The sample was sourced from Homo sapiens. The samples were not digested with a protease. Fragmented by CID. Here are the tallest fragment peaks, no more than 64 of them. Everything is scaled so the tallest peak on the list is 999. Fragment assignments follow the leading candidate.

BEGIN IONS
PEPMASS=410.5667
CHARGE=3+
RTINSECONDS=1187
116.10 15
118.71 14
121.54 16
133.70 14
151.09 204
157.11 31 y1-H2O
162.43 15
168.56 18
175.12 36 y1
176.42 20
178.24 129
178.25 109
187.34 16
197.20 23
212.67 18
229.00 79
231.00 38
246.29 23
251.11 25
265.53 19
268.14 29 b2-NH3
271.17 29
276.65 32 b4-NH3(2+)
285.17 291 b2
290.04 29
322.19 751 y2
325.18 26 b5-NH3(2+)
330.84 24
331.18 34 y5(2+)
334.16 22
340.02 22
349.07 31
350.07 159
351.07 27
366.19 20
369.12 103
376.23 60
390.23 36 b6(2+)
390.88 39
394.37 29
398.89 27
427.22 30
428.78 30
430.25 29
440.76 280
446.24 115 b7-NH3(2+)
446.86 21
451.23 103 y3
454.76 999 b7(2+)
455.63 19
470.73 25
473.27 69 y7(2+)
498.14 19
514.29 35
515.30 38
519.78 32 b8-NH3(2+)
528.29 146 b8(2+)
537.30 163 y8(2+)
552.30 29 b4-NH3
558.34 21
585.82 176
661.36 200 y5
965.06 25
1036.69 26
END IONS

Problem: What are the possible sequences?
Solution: RQQRPLEFR
Match confidence: 99%
Runners-up: n/a

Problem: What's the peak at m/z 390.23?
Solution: m/z: 390.23 | Ion: b6(2+) | Description: the first 6 residues (RQQRPL), charge 2+

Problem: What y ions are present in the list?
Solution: y1, y2, y3, y5, y7 and y8.

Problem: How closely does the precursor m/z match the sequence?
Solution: A theoretical m/z of 410.5669 puts the error at -0.5 ppm.

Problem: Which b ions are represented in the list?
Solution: b2, b6, b7 and b8.